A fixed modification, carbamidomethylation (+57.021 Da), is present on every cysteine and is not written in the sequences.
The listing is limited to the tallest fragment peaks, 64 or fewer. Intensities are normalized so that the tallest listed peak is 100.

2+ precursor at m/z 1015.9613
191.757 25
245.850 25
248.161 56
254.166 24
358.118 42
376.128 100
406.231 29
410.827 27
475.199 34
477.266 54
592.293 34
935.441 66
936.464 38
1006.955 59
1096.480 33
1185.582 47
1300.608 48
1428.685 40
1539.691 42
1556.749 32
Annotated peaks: y2 248.161, y4 406.231, y5 477.266, y6 592.293, y9 935.441, y11 1185.582, y12 1300.608, y13 1428.685, y14 1556.749, b3 376.128, b4 475.199, b9 1096.480, y14-NH3 1539.691, b3-H2O 358.118, precursor-H2O++ 1006.955
Likeliest peptide: CSQVQQDHLNQTDASATK
Certainty: 99%
Modifications: only the fixed ones
Elemental formula: C80H131N27O33S
Monoisotopic mass: 2029.9123 Da
Precursor error: -2.1 ppm
Matched intensity: 84%
Bond coverage: 10 of 17
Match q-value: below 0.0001
Neutral mass: 2029.908 Da

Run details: Sample source (organism): Homo sapiens. Experimental condition: material: retinal pigment epithelium, organelle-enriched fraction; clinical group: early AMD (Minnesota Grading System stage 2). Proteolytic enzyme: trypsin. Which instrument? Orbitrap Fusion Lumos.